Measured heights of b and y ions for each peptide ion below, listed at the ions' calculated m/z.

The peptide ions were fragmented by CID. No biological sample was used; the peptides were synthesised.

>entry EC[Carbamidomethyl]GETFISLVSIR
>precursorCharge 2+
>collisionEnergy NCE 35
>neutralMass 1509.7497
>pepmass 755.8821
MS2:
1) 288.203:0.07 = y2
2) 290.081:0.05 = b2
3) 347.102:0.02 = b3
4) 375.235:0.48 = y3
5) 394.255:0.02 = y7²⁺
6) 474.303:0.30 = y4
7) 476.145:0.05 = b4
8) 518.313:0.01 = y9²⁺
9) 577.192:0.10 = b5
10) 582.835:0.02 = y10²⁺
11) 587.388:0.22 = y5
12) 611.346:0.03 = y11²⁺
13) 674.420:1.00 = y6
14) 691.361:0.11 = y12²⁺
15) 724.261:0.15 = b6
16) 787.504:0.52 = y7
17) 837.345:0.18 = b7
18) 924.377:0.05 = b8
19) 934.572:0.37 = y8
20) 1035.620:0.34 = y9
21) 1037.461:0.08 = b9
22) 1136.529:0.18 = b10
23) 1164.662:0.02 = y10
24) 1221.684:0.17 = y11
25) 1223.561:0.04 = b11
26) 1336.645:0.04 = b12
$$$$

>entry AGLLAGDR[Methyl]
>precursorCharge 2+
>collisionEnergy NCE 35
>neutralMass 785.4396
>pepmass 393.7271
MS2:
1) 129.066:0.19 = b2
2) 189.135:0.05 = y1
3) 242.150:0.31 = b3
4) 273.156:0.02 = y5²⁺
5) 304.162:0.04 = y2
6) 329.698:0.22 = y6²⁺
7) 355.234:0.52 = b4
8) 358.208:0.02 = y7²⁺
9) 361.183:0.89 = y3
10) 426.271:0.62 = b5
11) 432.220:1.00 = y4
12) 483.293:0.02 = b6
13) 545.304:0.60 = y5
14) 598.320:0.02 = b7
15) 658.388:0.18 = y6
$$$$

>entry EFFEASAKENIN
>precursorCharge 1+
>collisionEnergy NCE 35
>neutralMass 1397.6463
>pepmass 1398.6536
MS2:
1) 424.187:0.01 = b3
2) 617.325:0.11 = y5
3) 624.266:0.01 = b5
4) 688.362:0.06 = y6
5) 711.298:0.03 = b6
6) 775.394:0.08 = y7
7) 782.336:0.10 = b7
8) 846.432:0.09 = y8
9) 910.430:0.05 = b8
10) 975.474:0.03 = y9
11) 1039.473:0.36 = b9
12) 1122.543:0.05 = y10
13) 1153.516:0.33 = b10
14) 1266.600:1.00 = b11
15) 1269.611:0.05 = y11
$$$$

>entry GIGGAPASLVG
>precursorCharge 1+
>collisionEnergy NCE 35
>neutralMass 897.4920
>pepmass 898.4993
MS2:
1) 356.193:0.01 = b5
2) 524.283:0.07 = b7
3) 543.314:0.59 = y6
4) 611.315:0.10 = b8
5) 614.351:0.03 = y7
6) 671.372:0.02 = y8
7) 724.399:0.47 = b9
8) 728.394:0.12 = y9
9) 823.467:1.00 = b10
$$$$

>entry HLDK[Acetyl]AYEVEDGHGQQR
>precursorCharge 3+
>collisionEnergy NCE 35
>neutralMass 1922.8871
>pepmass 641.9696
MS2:
1) 251.150:0.18 = b2
2) 303.178:0.04 = y2
3) 304.164:0.03 = b5²⁺
4) 313.162:0.10 = y5²⁺
5) 341.673:0.16 = y6²⁺
6) 366.177:0.04 = b3
7) 385.695:0.03 = b6²⁺
8) 399.186:0.10 = y7²⁺
9) 431.236:0.05 = y3
10) 450.217:0.02 = b7²⁺
11) 463.707:0.04 = y8²⁺
12) 488.258:0.47 = y4
13) 499.751:0.03 = b8²⁺
14) 513.242:0.20 = y9²⁺
15) 536.283:0.07 = b4
16) 577.763:0.08 = y10²⁺
17) 607.320:0.26 = b5
18) 621.786:0.03 = b10²⁺
19) 625.316:0.10 = y5
20) 650.296:0.01 = b11²⁺
21) 659.295:0.11 = y11²⁺
22) 682.338:0.25 = y6
23) 694.813:0.09 = y12²⁺
24) 718.826:0.14 = b12²⁺
25) 747.336:0.05 = b13²⁺
26) 770.383:0.17 = b6
27) 779.866:0.23 = y13²⁺
28) 797.365:0.23 = y7
29) 811.366:0.05 = b14²⁺
30) 837.379:1.00 = y14²⁺
31) 875.395:0.06 = b15²⁺
32) 893.921:0.40 = y15²⁺
33) 899.426:0.28 = b7
34) 926.407:0.25 = y8
35) 998.494:0.13 = b8
36) 1025.476:0.11 = y9
37) 1127.537:0.07 = b9
38) 1154.518:0.06 = y10
39) 1242.564:0.12 = b10
40) 1299.585:0.07 = b11
41) 1317.582:0.02 = y11
$$$$

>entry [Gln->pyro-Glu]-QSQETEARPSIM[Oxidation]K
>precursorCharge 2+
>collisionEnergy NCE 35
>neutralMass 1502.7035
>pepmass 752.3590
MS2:
1) 294.148:0.10 = y2
2) 327.130:0.14 = b3
3) 407.232:0.03 = y3
4) 409.731:0.04 = y7²⁺
5) 456.173:0.14 = b4
6) 457.204:0.03 = b8²⁺
7) 474.253:0.02 = y8²⁺
8) 494.264:0.02 = y4
9) 524.776:0.26 = y9²⁺
10) 557.220:0.16 = b5
11) 589.298:0.06 = y10²⁺
12) 591.317:0.42 = y5
13) 653.327:0.02 = y11²⁺
14) 679.306:0.02 = b12²⁺
15) 686.263:0.03 = b6
16) 696.843:0.01 = y12²⁺
17) 757.300:0.02 = b7
18) 818.455:0.45 = y7
19) 913.401:1.00 = b8
20) 947.498:0.23 = y8
21) 1010.454:0.02 = b9
22) 1048.546:0.18 = y9
23) 1097.486:0.11 = b10
24) 1177.588:0.04 = y10
25) 1210.570:0.54 = b11
26) 1357.605:0.19 = b12
$$$$

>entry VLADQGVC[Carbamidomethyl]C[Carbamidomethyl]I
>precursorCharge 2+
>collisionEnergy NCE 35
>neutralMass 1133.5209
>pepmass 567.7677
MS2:
1) 213.160:0.04 = b2
2) 284.197:0.04 = b3
3) 292.133:0.11 = y2
4) 399.224:0.07 = b4
5) 452.163:1.00 = y3
6) 527.282:0.13 = b5
7) 551.232:0.11 = y4
8) 584.304:0.01 = b6
9) 608.253:0.11 = y5
10) 683.372:0.47 = b7
11) 736.312:0.06 = y6
12) 843.403:0.16 = b8
13) 851.339:0.07 = y7
14) 1003.434:0.10 = b9
$$$$

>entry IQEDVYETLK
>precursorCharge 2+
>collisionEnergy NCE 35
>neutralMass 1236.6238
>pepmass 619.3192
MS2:
1) 242.150:0.20 = b2
2) 260.197:0.01 = y2
3) 361.245:0.04 = y3
4) 371.193:0.07 = b3
5) 376.713:0.02 = y6²⁺
6) 486.219:0.04 = b4
7) 490.287:0.08 = y4
8) 498.748:0.04 = y8²⁺
9) 562.777:0.20 = y9²⁺
10) 585.288:0.08 = b5
11) 653.350:0.18 = y5
12) 748.351:0.03 = b6
13) 752.419:0.07 = y6
14) 867.446:0.19 = y7
15) 877.394:0.03 = b7
16) 978.441:0.03 = b8
17) 996.488:1.00 = y8
18) 1091.526:0.03 = b9
19) 1124.547:0.03 = y9
$$$$

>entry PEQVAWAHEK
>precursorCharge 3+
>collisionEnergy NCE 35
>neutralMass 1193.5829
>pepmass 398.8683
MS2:
1) 147.113:0.08 = y1
2) 207.111:0.08 = y3²⁺
3) 227.103:0.20 = b2
4) 242.629:0.09 = y4²⁺
5) 276.155:0.10 = y2
6) 335.669:0.40 = y5²⁺
7) 355.161:0.33 = b3
8) 371.188:0.16 = y6²⁺
9) 413.214:0.29 = y3
10) 420.722:0.10 = y7²⁺
11) 454.230:1.00 = b4
12) 460.225:0.14 = b8²⁺
13) 484.251:0.84 = y4
14) 525.267:0.77 = b5
15) 549.272:0.21 = y9²⁺
16) 670.331:0.79 = y5
17) 711.346:0.07 = b6
18) 741.368:0.09 = y6
19) 782.383:0.03 = b7
20) 840.436:0.02 = y7
$$$$

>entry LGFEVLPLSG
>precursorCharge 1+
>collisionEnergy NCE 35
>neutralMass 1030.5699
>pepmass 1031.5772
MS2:
1) 373.208:0.13 = y4
2) 447.224:0.04 = b4
3) 486.292:0.14 = y5
4) 546.292:0.33 = b5
5) 585.361:0.02 = y6
6) 659.376:1.00 = b6
7) 756.429:0.11 = b7
8) 861.472:0.01 = y8
9) 869.513:0.36 = b8
10) 956.545:0.57 = b9
$$$$

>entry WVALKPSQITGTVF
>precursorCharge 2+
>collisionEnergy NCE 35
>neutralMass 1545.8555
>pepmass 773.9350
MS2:
1) 265.155:0.11 = y2
2) 286.155:0.14 = b2
3) 357.192:0.24 = b3
4) 423.224:0.05 = y4
5) 470.276:0.46 = b4
6) 524.271:0.19 = y5
7) 539.301:0.03 = y10²⁺
8) 562.827:0.05 = b10²⁺
9) 591.338:0.32 = b11²⁺
10) 595.843:0.05 = y11²⁺
11) 598.371:1.00 = b5
12) 631.361:0.16 = y12²⁺
13) 637.356:0.11 = y6
14) 641.861:0.22 = b12²⁺
15) 680.895:0.03 = y13²⁺
16) 691.396:0.81 = b13²⁺
17) 695.424:0.03 = b6
18) 765.414:0.22 = y7
19) 910.515:0.16 = b8
20) 949.499:0.76 = y9
21) 1023.599:0.49 = b9
22) 1077.594:0.30 = y10
23) 1124.646:0.30 = b10
24) 1181.668:0.08 = b11
25) 1190.678:0.11 = y11
26) 1261.715:0.32 = y12
27) 1282.715:0.27 = b12
$$$$

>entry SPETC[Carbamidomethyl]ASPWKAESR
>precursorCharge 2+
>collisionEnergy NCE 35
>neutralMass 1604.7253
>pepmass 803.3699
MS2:
1) 262.151:0.21 = y2
2) 314.135:0.04 = b3
3) 391.194:0.06 = y3
4) 415.182:0.05 = b4
5) 437.233:0.02 = y7²⁺
6) 462.231:0.23 = y4
7) 480.749:0.01 = y8²⁺
8) 575.213:0.05 = b5
9) 590.326:0.13 = y5
10) 596.282:0.07 = y10²⁺
11) 646.250:0.08 = b6
12) 646.806:0.66 = y11²⁺
13) 672.798:0.02 = b12²⁺
14) 711.328:0.33 = y12²⁺
15) 716.314:0.05 = b13²⁺
16) 733.282:0.10 = b7
17) 759.854:0.26 = y13²⁺
18) 776.405:0.11 = y6
19) 873.458:1.00 = y7
20) 960.490:0.59 = y8
21) 1016.414:0.04 = b9
22) 1031.527:0.43 = y9
23) 1144.509:0.07 = b10
24) 1191.557:0.28 = y10
25) 1215.546:0.06 = b11
26) 1292.605:0.20 = y11
27) 1344.589:0.34 = b12
28) 1421.648:0.05 = y12
29) 1431.621:0.04 = b13
$$$$